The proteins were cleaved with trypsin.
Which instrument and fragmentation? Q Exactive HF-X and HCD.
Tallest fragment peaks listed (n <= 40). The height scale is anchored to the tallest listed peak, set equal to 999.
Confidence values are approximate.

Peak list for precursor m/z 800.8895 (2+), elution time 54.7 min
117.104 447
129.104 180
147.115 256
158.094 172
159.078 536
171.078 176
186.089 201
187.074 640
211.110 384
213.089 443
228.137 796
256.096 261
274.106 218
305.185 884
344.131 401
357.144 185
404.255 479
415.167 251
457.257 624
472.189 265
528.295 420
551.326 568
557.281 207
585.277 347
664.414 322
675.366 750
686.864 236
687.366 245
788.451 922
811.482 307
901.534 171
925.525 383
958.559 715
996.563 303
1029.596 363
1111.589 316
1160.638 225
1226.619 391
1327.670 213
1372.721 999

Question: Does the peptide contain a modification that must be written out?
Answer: Modified: yes (deamidation on N1).

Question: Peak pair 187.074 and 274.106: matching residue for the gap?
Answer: The separation is 87.032, consistent with serine (S) at residue mass 87.032.

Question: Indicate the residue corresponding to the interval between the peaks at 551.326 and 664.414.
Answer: The two peaks differ by 113.088; this matches leucine or isoleucine (L/I), residue mass 113.084.

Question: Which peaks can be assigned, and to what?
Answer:
147.115: y1
305.185: y3
404.255: y4
551.326: y5
664.414: y6
811.482: y7
925.525: y8
996.563: y9
1111.589: y10
1226.619: y11
1327.670: y12
187.074: b2
274.106: b3
129.104: y1-H2O
256.096: b3-H2O
357.144: b4-H2O
159.078: a2

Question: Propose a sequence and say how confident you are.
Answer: N(deam)ASTDDANFLFVGTK - high